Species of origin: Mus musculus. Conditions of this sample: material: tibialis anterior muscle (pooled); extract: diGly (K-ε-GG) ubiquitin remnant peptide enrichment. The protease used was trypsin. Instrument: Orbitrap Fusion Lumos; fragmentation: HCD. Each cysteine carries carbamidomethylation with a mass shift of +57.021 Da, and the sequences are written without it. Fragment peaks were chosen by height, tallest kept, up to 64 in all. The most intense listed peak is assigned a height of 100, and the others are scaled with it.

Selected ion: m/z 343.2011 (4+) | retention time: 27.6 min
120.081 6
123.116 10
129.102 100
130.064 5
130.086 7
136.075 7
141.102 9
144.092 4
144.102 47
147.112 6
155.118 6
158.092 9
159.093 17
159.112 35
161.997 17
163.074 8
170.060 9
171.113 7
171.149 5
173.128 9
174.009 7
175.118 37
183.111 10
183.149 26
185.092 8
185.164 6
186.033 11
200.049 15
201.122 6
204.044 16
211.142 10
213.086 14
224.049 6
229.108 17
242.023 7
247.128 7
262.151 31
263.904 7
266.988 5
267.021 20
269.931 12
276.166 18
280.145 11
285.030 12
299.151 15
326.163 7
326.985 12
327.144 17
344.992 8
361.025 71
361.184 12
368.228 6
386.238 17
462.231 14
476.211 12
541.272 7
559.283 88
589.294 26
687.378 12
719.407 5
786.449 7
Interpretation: SVKAPTVKPGETR (very high)
Modifications: none | Monoisotopic mass: 1368.7725 Da | Mass error: +2.0 ppm | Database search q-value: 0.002 | Protein: Titin (Ttn, A2ASS6) | Protein's organism: Mus musculus
Fragment ions: y1-NH3 158.09; a2 159.11; y1 175.12; y2 276.17; y5++ 280.15; b4-H2O 368.23; b4 386.24; y4 462.23; y5-H2O 541.27; y5 559.28; y6 687.38; y7 786.45